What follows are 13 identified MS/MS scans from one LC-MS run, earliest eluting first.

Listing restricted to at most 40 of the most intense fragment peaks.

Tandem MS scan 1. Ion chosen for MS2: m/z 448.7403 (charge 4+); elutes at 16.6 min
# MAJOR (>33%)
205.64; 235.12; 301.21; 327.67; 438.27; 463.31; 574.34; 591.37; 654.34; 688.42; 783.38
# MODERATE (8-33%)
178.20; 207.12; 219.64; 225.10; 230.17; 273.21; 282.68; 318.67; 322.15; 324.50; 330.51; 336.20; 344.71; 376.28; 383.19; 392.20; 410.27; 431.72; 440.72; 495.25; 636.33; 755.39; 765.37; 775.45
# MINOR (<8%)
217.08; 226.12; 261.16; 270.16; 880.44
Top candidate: [TMT6plex]-AHTDEPHSPQSK[TMT6plex] (99%)
Intensity explained: 85%
Species: Mus musculus
Peak assignments:
y2	463.31
b5	783.38
y3-NH3	574.34
b4 2+	327.67
y3	591.37
b4	654.34
y4	688.42
b2	438.27
int PH	235.12
b1	301.21
y1	376.28
tag ion	230.17
b6 2+	440.72
int PH-CO	207.12
b5 2+	392.20
b4-H2O 2+	318.67
b2 2+	219.64
b5-H2O 2+	383.19
b6-H2O 2+	431.72
y4 2+	344.71
y5	775.45
a1	273.21
y4-NH3 2+	336.20
a5	755.39
b5-H2O	765.37
a2	410.27
b4-H2O	636.33
int PHS	322.15
int HS	225.10
int TD	217.08
int PQ	226.12
b3-H2O 2+	261.16
b3 2+	270.16
b6	880.44

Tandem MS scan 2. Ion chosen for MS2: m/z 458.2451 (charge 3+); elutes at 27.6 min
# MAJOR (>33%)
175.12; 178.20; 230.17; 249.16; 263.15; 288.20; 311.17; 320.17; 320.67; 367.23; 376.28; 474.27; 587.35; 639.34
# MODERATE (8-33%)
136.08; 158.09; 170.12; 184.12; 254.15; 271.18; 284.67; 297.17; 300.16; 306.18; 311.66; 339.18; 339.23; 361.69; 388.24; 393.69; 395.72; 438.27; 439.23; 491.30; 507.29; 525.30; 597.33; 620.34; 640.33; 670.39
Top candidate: [TMT6plex]-HASNM[Oxidation]LGELR (99%)
Intensity explained: 65%
Species: Mus musculus
Peak assignments:
y4	474.27
b1	367.23
y2	288.20
b4	639.34
tag ion	230.17
y1	175.12
y5	587.35
b3 2+	263.15
b4-H2O 2+	311.17
b4 2+	320.17
b2	438.27
b3	525.30
b3-H2O 2+	254.15
y2-NH3	271.18
a1	339.23
b1 2+	184.12
y1-NH3	158.09
y6-CH4SO	670.39
b3-H2O	507.29
b4-NH3 2+	311.66
b5 2+	393.69
int LGE	300.16

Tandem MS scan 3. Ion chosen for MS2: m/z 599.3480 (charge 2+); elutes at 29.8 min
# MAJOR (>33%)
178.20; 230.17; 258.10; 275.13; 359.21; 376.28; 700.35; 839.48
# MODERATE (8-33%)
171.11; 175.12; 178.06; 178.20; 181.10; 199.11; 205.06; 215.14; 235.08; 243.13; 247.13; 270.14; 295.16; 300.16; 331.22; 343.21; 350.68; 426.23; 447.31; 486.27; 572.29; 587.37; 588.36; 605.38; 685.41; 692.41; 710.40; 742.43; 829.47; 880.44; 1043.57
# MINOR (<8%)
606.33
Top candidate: [TMT6plex]-EPGPPDK[TMT6plex] (98%)
Intensity explained: 31%
Species: Mus musculus
Peak assignments:
y6	839.48
tag ion	230.17
y1	376.28
b1	359.21
a1	331.22
y4	685.41
y4 2+	343.21
y5	742.43
y3	588.36

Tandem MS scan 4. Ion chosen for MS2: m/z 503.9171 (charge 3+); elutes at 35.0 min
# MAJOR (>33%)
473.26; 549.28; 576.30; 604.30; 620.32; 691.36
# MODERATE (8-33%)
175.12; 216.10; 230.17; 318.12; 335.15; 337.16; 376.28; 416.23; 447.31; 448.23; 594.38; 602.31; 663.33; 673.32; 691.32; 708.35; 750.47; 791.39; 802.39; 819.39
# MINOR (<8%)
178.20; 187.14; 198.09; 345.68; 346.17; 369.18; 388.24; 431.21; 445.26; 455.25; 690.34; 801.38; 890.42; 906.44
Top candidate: [TMT6plex]-GEGMSQAATIC[Carbamidomethyl]R (99%)
Intensity explained: 82%
Species: Mus musculus
Peak assignments:
b3	473.26
b4	604.30
y5	620.32
y6	691.36
y4	549.28
a4	576.30
b5-H2O	673.32
y2-NH3	318.12
b6	819.39
b2	416.23
y3	448.23
y2	335.15
y1	175.12
y7-NH3	802.39
a6	791.39
int SQ	216.10
tag ion	230.17
y5-H2O	602.31
a3	445.26
b7	890.42
y3-NH3	431.21
y8	906.44
b6-H2O	801.38
a2	388.24
b3-H2O	455.25
int SQ-H2O	198.09

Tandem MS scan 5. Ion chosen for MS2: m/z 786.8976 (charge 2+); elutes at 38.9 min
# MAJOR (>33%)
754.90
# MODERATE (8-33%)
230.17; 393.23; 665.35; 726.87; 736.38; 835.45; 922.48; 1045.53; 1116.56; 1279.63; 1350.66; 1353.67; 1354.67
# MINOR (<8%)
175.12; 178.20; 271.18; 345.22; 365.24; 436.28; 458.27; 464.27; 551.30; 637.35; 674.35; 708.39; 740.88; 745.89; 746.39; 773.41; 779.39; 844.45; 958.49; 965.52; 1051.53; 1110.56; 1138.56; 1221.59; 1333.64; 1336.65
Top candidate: [TMT6plex]-YASNAVSESM[Oxidation]IR (99%)
Intensity explained: 73%
Peak assignments:
parent-CH4SO 2+	754.90
tag ion	230.17
b5	736.38
y11-CH4SO	1116.56
b6	835.45
y10-CH4SO	1045.53
b1	393.23
b7	922.48
b4	665.35
b8	1051.53
y1	175.12
a1	365.24
y4-CH4SO	458.27
b2	464.27
b9	1138.56
b3	551.30
a9	1110.56
y8-CH4SO	844.45
y9-CH4SO	958.49
y2-NH3	271.18
a5	708.39
y6-CH4SO	674.35
b10-CH4SO	1221.59
a4	637.35
a2	436.28
y7-CH4SO	773.41

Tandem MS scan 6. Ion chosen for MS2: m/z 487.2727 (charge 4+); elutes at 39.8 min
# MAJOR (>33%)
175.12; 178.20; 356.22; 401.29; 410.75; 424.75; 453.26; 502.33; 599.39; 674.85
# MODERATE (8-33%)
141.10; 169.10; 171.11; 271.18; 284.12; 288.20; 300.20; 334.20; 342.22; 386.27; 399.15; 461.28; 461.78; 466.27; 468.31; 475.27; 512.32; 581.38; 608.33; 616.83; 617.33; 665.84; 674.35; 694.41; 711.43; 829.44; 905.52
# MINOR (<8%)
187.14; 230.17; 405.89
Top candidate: [TMT6plex]-RVPEHTPADDPTLLR (99%)
Intensity explained: 67%
Species: Mus musculus
Peak assignments:
y5	599.39
y4	502.33
b5 2+	424.75
y3	401.29
y1	175.12
b4 2+	356.22
y5-H2O	581.38
b6-H2O 2+	466.27
b9 2+ 13C	617.33
b6 2+	475.27
int PADD	399.15
int PAD	284.12
b10 2+	674.35
y2	288.20
b9 2+	616.83
b4	711.43
y5 2+	300.20
y2-NH3	271.18
b4-NH3	694.41
b1	386.27
b2-NH3	468.31
int PA-CO	141.10
int PA	169.10
y7	829.44
tag ion	230.17

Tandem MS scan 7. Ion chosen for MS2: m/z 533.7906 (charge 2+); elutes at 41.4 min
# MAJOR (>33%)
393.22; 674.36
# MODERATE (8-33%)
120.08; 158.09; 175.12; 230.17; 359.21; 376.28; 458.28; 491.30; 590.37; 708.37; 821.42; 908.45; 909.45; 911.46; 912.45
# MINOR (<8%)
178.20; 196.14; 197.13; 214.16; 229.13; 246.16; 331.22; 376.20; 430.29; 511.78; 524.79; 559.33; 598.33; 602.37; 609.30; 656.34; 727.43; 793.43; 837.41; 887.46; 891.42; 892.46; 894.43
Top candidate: [TMT6plex]-EVTDFAR (98%)
Intensity explained: 65%
Species: Mus musculus
Peak assignments:
b4	674.36
y3	393.22
y1	175.12
b5	821.42
b1	359.21
tag ion	230.17
y6	708.37
imm F	120.08
b2	458.28
y1-NH3	158.09
b3	559.33
y2-NH3	229.13
a1	331.22
a5	793.43
b6	892.46
y5	609.30
y3-NH3	376.20
parent-H2O 2+	524.79
b4-H2O	656.34
a2	430.29
y2	246.16

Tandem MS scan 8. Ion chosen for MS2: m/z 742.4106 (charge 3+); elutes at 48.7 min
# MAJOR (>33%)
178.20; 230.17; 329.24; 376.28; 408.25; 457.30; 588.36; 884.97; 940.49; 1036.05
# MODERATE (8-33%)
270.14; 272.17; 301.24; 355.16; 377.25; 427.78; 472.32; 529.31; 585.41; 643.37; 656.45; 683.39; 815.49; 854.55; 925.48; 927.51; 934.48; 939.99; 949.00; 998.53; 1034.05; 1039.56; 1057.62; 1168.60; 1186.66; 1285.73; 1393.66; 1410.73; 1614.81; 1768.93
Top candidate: [TMT6plex]-VQPEQEVEIEARPDK[TMT6plex] (99%)
Intensity explained: 70%
Species: Mus musculus
Peak assignments:
y13 2+	884.97
b6	940.49
tag ion	230.17
b2	457.30
b1	329.24
y3	588.36
y1	376.28
y5 2+	408.25
b8	1168.60
a1	301.24
b14 2+	925.48
y13	1768.93
y14 2+	949.00
y7 2+	529.31
b4	683.39
y9 2+	643.37
y14-H2O 2+	939.99
y7	1057.62
y9	1285.73
y5	815.49
y8	1186.66
b7	1039.56
b10	1410.73
int QPE	355.16
y6-NH3	927.51

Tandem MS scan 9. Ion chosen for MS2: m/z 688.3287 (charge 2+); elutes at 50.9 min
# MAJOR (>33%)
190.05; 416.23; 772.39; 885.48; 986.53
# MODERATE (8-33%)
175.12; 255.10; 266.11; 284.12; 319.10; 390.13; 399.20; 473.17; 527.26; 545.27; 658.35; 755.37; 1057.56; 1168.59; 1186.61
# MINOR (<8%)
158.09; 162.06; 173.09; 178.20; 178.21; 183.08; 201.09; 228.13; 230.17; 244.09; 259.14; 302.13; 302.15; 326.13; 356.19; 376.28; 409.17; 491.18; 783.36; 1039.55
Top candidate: [Acetyl]-M[Oxidation]EATLNLEPSGR (99%)
Intensity explained: 91%
Species: Mus musculus
Peak assignments:
y4	416.23
b1	190.05
y9	986.53
y7	772.39
y8	885.48
b2	319.10
y11	1186.61
y4-NH3	399.20
y5	545.27
y6	658.35
y10	1057.56
b4-H2O	473.17
int EAT-H2O	284.12
b2-CH4SO	255.10
y1	175.12
y7-NH3	755.37
b3	390.13
y11-H2O	1168.59
y5-H2O	527.26
int LN	228.13
b4	491.18
b3-CH4SO	326.13
a1	162.06
int AT	173.09
int EAT	302.13
int EA	201.09
y10-H2O	1039.55
y3-NH3	302.15
int EA-H2O	183.08
y1-NH3	158.09

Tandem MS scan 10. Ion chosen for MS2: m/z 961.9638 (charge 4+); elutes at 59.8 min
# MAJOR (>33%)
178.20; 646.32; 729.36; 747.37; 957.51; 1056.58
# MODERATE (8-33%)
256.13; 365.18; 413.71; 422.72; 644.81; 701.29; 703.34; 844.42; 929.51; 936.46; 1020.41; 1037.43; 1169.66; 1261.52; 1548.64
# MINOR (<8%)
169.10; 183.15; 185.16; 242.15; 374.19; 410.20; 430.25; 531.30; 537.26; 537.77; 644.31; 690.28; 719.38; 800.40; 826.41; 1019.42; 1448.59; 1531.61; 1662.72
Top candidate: [TMT6plex]-EATDTPIVIQPASATETTQLTADSHPSYHTDGFN (90%)
Intensity explained: 73%
Species: Mus musculus
Peak assignments:
b5	747.37
b7	957.51
b4	646.32
b8	1056.58
b5-H2O	729.36
y9	1037.43
a7	929.51
b9	1169.66
y9-NH3	1020.41
int PAS	256.13
y14	1548.64
b6	844.42
int PSYHTD	701.29
y11	1261.52
b3	531.30
y9-H2O	1019.42
y14-NH3	1531.61
int IQ	242.15
int PA	169.10
y6	690.28
a5	719.38
b2	430.25
b6-H2O	826.41

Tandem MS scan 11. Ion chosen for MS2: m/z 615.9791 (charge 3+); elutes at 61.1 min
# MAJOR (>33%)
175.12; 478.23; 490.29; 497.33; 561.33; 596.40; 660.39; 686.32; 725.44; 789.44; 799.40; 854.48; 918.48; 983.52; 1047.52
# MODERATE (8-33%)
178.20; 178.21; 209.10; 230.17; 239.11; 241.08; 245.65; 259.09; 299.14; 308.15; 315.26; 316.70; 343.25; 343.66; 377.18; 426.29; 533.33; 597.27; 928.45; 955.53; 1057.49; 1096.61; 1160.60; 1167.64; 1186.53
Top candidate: [TMT6plex]-LM[Oxidation]AVEEELAHTSDR (99%)
Intensity explained: 95%
Species: Mus musculus
Peak assignments:
y6	686.32
b7-CH4SO	983.52
y4	478.23
b3	561.33
b7	1047.52
y1	175.12
b4	660.39
b6-CH4SO	854.48
b6	918.48
b5	789.44
b5-CH4SO	725.44
y7	799.40
b4-CH4SO	596.40
b3-CH4SO	497.33
b2	490.29
y10	1186.53
y5 2+	308.15
y9	1057.49
y8	928.45
y5-H2O 2+	299.14
int EE	259.09
b8-CH4SO	1096.61
b1	343.25
y3	377.18
a3	533.33
int EE-H2O	241.08
int AH	209.10
tag ion	230.17
b9-CH4SO	1167.64
a1	315.26
b2-CH4SO	426.29
int HT	239.11
y6 2+	343.66
y5-H2O	597.27
b8	1160.60

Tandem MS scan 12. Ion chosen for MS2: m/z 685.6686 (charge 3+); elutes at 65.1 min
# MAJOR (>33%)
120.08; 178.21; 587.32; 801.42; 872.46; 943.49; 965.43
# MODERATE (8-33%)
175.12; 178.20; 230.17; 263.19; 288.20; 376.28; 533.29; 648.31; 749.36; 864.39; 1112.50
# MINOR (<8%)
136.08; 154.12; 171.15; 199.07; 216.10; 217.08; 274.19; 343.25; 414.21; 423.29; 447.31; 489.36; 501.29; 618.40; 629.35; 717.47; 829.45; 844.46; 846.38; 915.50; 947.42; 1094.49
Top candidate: [TMT6plex]-LEDVDAAFTDTDC[Carbamidomethyl]VVR (99%)
Intensity explained: 72%
Species: Mus musculus
Peak assignments:
b5	801.42
b6	872.46
imm F	120.08
b3	587.32
y8	965.43
b7	943.49
y6	749.36
y7	864.39
y4	533.29
tag ion	230.17
y9	1112.50
y1	175.12
y5	648.31
a7	915.50
b1	343.25
y8-H2O	947.42
y2	274.19
y7-H2O	846.38
int TD-H2O	199.07
y9-H2O	1094.49
int TD	217.08
a6	844.46

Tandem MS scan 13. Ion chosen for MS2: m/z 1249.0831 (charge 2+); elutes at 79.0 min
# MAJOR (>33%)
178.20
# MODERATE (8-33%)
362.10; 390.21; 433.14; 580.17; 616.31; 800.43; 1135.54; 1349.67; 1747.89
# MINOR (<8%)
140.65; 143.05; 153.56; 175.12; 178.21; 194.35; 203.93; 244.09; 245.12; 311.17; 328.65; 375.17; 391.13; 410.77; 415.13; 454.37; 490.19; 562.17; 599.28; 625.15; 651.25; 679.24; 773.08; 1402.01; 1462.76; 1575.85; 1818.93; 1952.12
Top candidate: [Acetyl]-M[Oxidation]DGAM[Oxidation]VAGDLLTLGYDALPEGASR (99%)
Intensity explained: 59%
Species: Mus musculus
Peak assignments:
y8	800.43
y6	616.31
b4	433.14
b5	580.17
y11	1135.54
b3	362.10
y17	1747.89
y13	1349.67
y4	390.21
y18	1818.93
y6-NH3	599.28
b5-H2O	562.17
y14	1462.76
b4-H2O	415.13
int DGAM[Oxidation]	391.13
b6	679.24
a6	651.25
y15	1575.85
int DGA	244.09
y2-NH3	245.12
int GAM[Oxidation]V	375.17
y1	175.12

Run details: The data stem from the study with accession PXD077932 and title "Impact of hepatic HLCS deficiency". The sample under study is from Mus musculus. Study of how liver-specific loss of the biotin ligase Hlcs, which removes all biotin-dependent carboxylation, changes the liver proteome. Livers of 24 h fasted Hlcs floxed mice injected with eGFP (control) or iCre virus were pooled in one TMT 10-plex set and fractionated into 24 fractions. Experimental condition: run type: fraction series; material: liver; genotype: Hlcs floxed; time: 24 h fasted; tmt mix: eGFP-injected control and iCre-injected Hlcs liver knockout; fraction: 22. Enzyme used for proteolysis: trypsin. Setup: Orbitrap Fusion Lumos, HCD.